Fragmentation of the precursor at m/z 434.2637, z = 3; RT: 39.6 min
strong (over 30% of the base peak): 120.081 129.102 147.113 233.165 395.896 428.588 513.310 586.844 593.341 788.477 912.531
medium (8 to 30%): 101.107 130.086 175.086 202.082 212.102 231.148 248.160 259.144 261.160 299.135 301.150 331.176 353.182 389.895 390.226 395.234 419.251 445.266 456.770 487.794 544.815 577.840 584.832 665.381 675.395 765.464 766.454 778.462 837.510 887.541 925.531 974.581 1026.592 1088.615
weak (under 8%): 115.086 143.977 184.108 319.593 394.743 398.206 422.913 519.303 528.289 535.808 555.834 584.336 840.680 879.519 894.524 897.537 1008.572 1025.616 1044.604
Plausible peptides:
  KFIFTRIFTK, probability 99%
Intensity explained: 57% | Backbone bonds with an ion: 7 of 9 | Source protein: Complement component C8 alpha chain (C8A, P07357) | Protein positions: 286-295 | Neutral mass: 1299.769 Da
Peaks accounted for: y1 at 147.113 | y2 at 248.160 | y3 at 395.234 | y6 at 765.464 | y7 at 912.531 | y7++ at 456.770 | y8 at 1025.616 | y8++ at 513.310 | y9++ at 586.844 | b9++ at 577.840 | y1-H2O at 129.102 | y1-NH3 at 130.086 | y7-H2O at 894.524 | b2-NH3 at 259.144 | b7-NH3++ at 445.266 | a1 at 101.107 | parent-NH3+++ at 428.588 | int(FI-CO) at 233.165 | int(FI) at 261.160 | immonium F at 120.081

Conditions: Sample origin: Homo sapiens. The proteins had been digested by trypsin. Precursors were fragmented using HCD.